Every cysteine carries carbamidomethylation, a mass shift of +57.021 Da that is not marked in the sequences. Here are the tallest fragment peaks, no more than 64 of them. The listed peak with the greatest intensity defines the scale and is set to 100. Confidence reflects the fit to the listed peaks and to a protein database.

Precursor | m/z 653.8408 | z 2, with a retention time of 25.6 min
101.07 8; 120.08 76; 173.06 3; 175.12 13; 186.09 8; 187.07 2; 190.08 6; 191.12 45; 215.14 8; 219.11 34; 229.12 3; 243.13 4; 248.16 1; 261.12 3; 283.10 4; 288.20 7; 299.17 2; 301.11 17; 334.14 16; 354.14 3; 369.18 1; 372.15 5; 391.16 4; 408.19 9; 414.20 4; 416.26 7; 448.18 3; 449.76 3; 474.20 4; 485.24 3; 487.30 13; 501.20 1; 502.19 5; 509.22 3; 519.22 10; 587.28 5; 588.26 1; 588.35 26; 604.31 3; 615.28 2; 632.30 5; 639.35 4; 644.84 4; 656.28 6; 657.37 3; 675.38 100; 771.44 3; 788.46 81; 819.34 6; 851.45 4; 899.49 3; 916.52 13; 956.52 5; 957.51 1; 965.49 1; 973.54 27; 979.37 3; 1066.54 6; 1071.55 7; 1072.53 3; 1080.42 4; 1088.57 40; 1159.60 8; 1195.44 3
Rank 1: FADGQLSTAQIR
Estimated probability: 0.99
Next best: n/a
Molecular formula: C56H91N17O19 | Calculated monoisotopic mass: 1305.6677 Da | Precursor mass error: -0.5 ppm | Explained intensity: 86% | Protein match: Succinate dehydrogenase [ubiquinone] flavoprotein subunit, mitochondrial (NEZAVI_LOCUS15166, A0A9P0HTJ2) | Order not shown by the fragments: none
Explained peaks: 101.07 = Imm-Q, 120.08 = Imm-F, 173.06 = int(DG), 175.12 = y1, 186.09 = int(GQ), 187.07 = int(AD), 191.12 = a2, 219.11 = b2, 288.20 = y2, 299.17 = int(GQL), 301.11 = int(DGQ), 334.14 = b3, 372.15 = int(ADGQ), 391.16 = b4, 414.20 = int(DGQL), 416.26 = y3, 449.76 = y8-H2O^2, 487.30 = y4, 501.20 = b5-H2O, 502.19 = b5-NH3, 519.22 = b5, 588.35 = y5, 604.31 = a6, 615.28 = b6-NH3, 632.30 = b6, 644.84 = p-H2O^2, 657.37 = y6-H2O, 675.38 = y6, 771.44 = y7-NH3, 788.46 = y7, 899.49 = y8-NH3, 916.52 = y8, 956.52 = y9-NH3, 973.54 = y9, 1071.55 = y10-NH3, 1088.57 = y10, 1159.60 = y11

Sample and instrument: The sample under study is from Nezara viridula. The sample: material: salivary glands; sex and stage: mature female; extract: soluble protein extract, trypsin digest. The proteins underwent trypsin digestion. Spectrometer: Q Exactive Plus.